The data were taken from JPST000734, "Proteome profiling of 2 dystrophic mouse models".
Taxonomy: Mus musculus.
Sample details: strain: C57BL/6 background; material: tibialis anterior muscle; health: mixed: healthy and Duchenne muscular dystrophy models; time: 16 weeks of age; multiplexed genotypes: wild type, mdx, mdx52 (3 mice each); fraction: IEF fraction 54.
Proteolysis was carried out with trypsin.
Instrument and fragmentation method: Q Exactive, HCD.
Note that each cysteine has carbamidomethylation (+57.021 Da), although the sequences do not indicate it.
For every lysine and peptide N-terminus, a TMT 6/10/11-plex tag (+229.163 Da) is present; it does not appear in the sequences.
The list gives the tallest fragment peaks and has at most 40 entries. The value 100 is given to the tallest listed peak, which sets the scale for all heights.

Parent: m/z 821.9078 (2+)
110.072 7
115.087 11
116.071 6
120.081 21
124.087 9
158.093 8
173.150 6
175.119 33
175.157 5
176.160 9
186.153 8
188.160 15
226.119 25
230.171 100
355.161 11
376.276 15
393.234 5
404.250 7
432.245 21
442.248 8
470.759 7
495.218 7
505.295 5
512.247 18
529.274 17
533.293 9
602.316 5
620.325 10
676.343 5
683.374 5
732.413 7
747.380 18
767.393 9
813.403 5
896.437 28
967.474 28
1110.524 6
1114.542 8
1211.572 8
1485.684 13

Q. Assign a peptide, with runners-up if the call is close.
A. W[Oxidation]TSFEAFPQER
Conf.: 0.90
Also possible: none

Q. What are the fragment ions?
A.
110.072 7 ?
115.087 11 ?
116.071 6 ?
120.081 21 F immonium
124.087 9 ?
158.093 8 y1-NH3
173.150 6 ?
175.119 33 y1
175.157 5 ?
176.160 9 ?
186.153 8 ?
188.160 15 ?
226.119 25 int(PQ)
230.171 100 cleaved tag
355.161 11 int(PQE)
376.276 15 ?
393.234 5 ?
404.250 7 a1
432.245 21 b1
442.248 8 ?
470.759 7 ?
495.218 7 ?
505.295 5 a2
512.247 18 y8(2+)
529.274 17 y4
533.293 9 b2
602.316 5 b3-H2O
620.325 10 b3
676.343 5 y5
683.374 5 ?
732.413 7 ?
747.380 18 y6
767.393 9 b4
813.403 5 parent-NH3(2+)
896.437 28 b5
967.474 28 b6
1110.524 6 y9
1114.542 8 b7
1211.572 8 ?
1485.684 13 ?

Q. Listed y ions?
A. y1, y4, y5, y6, y8 and y9.

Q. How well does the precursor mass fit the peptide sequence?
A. Error +1.2 ppm vs. calculated m/z 821.9068.